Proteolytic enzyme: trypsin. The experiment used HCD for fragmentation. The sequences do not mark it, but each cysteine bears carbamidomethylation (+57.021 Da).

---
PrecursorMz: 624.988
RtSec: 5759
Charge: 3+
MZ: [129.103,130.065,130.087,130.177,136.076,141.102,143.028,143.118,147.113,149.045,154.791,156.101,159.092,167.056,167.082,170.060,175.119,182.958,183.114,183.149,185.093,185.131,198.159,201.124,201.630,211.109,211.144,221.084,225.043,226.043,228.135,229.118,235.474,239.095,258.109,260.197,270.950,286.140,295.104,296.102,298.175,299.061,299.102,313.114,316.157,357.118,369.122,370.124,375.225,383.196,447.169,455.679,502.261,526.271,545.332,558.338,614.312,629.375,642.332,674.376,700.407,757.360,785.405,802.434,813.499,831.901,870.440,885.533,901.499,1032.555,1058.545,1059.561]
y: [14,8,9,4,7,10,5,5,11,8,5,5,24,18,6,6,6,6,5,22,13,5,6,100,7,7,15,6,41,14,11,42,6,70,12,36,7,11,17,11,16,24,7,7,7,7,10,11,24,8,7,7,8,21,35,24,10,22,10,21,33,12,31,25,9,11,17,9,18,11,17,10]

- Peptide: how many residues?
  Residues: 16.

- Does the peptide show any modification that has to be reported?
  Modifications to report: none.

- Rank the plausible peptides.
  DLSPLWEMVQEGIDLK
Probability correct: 99%

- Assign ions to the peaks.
  129.103	y1-H2O
130.087	y1-NH3
147.113	y1
159.092	imm W
201.124	a2
211.109	b2-H2O
229.118	b2
260.197	y2
286.140	internal GID
298.175	internal LSP
375.225	y3
447.169	internal WEM
526.271	internal PLWE
545.332	y5
674.376	y6
785.405	y7-NH3
802.434	y7
901.499	y8
1032.555	y9

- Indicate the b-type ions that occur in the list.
  b2.

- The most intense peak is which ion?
  mz=201.124; ion=a2; description=the first 2 residues (DL), charge 1+, minus CO

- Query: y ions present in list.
  y1, y2, y3, y5, y6, y7, y8 and y9.

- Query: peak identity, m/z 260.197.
  m/z 260.197 is identified as y2, representing the last 2 residues (LK), charge 1+.